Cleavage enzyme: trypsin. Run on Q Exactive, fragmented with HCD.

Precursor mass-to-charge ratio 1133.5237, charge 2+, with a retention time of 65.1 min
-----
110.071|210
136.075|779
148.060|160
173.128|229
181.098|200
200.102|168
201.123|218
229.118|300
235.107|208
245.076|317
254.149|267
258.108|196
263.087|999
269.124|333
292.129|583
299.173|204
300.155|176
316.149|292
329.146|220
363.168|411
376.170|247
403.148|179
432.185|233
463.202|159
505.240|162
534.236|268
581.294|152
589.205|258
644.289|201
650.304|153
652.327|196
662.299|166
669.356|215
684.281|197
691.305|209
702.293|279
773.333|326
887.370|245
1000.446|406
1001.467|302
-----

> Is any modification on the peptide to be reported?
Negative.

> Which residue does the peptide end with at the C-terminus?
Glutamate (E)

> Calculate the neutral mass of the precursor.
With 1.00728 as the proton mass, (m/z − 1.00728) × 2 = 2265.033 Da.

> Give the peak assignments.
148.060,y1
263.087,y2
376.170,y3
463.202,y4
534.236,y5
662.299,y6
403.148,b4
589.205,b6
702.293,b7
773.333,b8
887.370,b9
1000.446,b10
245.076,y2-H2O
644.289,y6-H2O
684.281,b7-H2O
173.128,int SI-CO
200.102,int QA
201.123,int SI
229.118,int LD
235.107,int AY
258.108,int DAA
292.129,int YQ
299.173,int LAN
300.155,int GEL
316.149,int SID
329.146,int DAAA
363.168,int AYQ
136.075,immonium Y

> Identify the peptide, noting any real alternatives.
ASDEGELANLLDAAAYQASIDE, 0.99

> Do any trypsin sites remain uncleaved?
None present.

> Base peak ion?
m/z 263.087, ion y2, the last 2 residues (DE), charge 1+.